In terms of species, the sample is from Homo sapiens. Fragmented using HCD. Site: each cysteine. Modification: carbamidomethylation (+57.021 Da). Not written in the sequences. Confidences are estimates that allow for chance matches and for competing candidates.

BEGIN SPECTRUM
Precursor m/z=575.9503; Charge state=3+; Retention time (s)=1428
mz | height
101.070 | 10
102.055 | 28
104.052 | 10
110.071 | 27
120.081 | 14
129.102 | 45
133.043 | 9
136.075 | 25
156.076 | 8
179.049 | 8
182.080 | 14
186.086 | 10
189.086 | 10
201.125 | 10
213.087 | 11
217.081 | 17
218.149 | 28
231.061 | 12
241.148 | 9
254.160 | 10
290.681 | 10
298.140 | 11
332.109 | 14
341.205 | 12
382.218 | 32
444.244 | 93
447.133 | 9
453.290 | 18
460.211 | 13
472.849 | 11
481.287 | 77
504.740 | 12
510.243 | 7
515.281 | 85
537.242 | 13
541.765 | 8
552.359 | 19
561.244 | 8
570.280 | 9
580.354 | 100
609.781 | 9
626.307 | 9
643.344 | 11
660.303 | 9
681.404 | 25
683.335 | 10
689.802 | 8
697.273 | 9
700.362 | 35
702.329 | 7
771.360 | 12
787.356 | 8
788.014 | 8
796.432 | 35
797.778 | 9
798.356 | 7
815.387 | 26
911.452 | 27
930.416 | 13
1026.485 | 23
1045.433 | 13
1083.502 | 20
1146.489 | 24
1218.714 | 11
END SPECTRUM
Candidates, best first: {"RPQVVTDDDGQAPEAK": 0.99}
Modifications: none; Precursor mass error: -2.2 ppm; Protein: Adipocyte plasma membrane-associated protein (APMAP, Q9HDC9); Protein positions: 14-29; Observed mass: 1724.829 Da; Order not fixed by the main ion series: R1-P2, P13-E14, A15-K16
Identified fragments: {"101.070": "imm. Q", "102.055": "imm. E", "129.102": "y1-18", "186.086": "int(GQ)", "189.086": "int(TD-28)", "201.125": "y2-17", "217.081": "int(TD)", "218.149": "y2", "231.061": "int(DD)", "241.148": "b4(2+)", "254.160": "b2", "290.681": "b5(2+)", "298.140": "int(APE)", "332.109": "int(TDD)", "341.205": "b6(2+)", "382.218": "b3", "444.244": "y4", "447.133": "int(TDDD)", "453.290": "a4", "481.287": "b4", "504.740": "b9-18(2+)", "515.281": "y5", "552.359": "a5", "570.280": "p-17(3+)", "580.354": "b5", "626.307": "y6-17", "643.344": "y6", "681.404": "b6", "683.335": "y7-17", "700.362": "y7", "796.432": "b7", "798.356": "y8-17", "815.387": "y8", "911.452": "b8", "930.416": "y9", "1026.485": "b9", "1045.433": "y10", "1083.502": "b10", "1146.489": "y11"}